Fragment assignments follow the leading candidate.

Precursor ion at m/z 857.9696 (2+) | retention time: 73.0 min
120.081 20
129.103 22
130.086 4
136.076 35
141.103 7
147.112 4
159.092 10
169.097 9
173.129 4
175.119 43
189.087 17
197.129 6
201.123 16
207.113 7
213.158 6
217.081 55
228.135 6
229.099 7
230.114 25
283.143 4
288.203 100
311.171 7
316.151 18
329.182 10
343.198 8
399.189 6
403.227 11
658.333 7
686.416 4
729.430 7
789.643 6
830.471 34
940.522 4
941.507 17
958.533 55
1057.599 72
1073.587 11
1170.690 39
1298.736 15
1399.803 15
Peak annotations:
  173.129 internal-VT-CO
  175.119 y1
  189.087 a2
  201.123 internal-VT
  213.158 internal-LV
  217.081 b2
  228.135 internal-VQ
  230.114 internal-TQ
  288.203 y2
  311.171 internal-VTQ-H2O
  316.151 b3
  329.182 internal-VTQ
  343.198 internal-TQL
  399.189 b4-H2O
  403.227 y3
  658.333 b6
  729.430 y6
  830.471 y7
  940.522 y8-H2O
  941.507 y8-NH3
  958.533 y8
  1057.599 y9
  1170.690 y10
  1298.736 y11
  1399.803 y12
Likeliest peptide: SEVTQLVQTNIVDLR, firm, 99%
Elemental formula: C73H127N21O26
Calculated mass: 1713.9261 Da
Share of listed intensity explained: 79%
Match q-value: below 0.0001
Order taken from the database: S1-E2, N10-V12

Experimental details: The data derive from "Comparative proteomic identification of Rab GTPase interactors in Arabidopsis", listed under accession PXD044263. Organism(s): Arabidopsis thaliana. Protein cleavage by trypsin. The instrument used was Q Exactive.